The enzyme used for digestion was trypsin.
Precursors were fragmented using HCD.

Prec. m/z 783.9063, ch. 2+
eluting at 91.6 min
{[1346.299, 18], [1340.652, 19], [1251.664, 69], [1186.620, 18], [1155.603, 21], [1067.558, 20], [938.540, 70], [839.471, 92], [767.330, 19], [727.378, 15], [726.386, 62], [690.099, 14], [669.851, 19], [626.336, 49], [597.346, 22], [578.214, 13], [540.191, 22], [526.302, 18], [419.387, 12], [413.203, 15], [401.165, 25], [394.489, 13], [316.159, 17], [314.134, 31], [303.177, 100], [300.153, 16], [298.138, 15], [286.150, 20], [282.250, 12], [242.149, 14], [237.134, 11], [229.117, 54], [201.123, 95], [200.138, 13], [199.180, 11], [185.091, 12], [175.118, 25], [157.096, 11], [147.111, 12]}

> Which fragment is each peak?
175.12 y1 +R | 526.30 y4 +HIT | 597.35 y5 +A | 726.39 y6 +E | 839.47 y7 +L | 938.54 y8 +V | 1251.66 y11 +PSE | 626.34 y11(2+) | 669.85 y12(2+) +S | 229.12 b2 +EV | 413.20 b4 +SP | 298.14 b3-18 | 201.12 a2 | 157.10 SP-28 internal | 185.09 SP internal | 314.13 PSE internal | 401.17 SPSE internal

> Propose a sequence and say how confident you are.
1) EVSPSEVLEAHITR - 0.99

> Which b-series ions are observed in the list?
b2 and b4.

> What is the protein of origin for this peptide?
Amidase (B9G79_05750, A0A1Z3N6M9, Bdellovibrio bacteriovorus), residues 20 to 33.

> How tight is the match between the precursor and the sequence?
Calc. m/z 783.9097, error -4.4 ppm.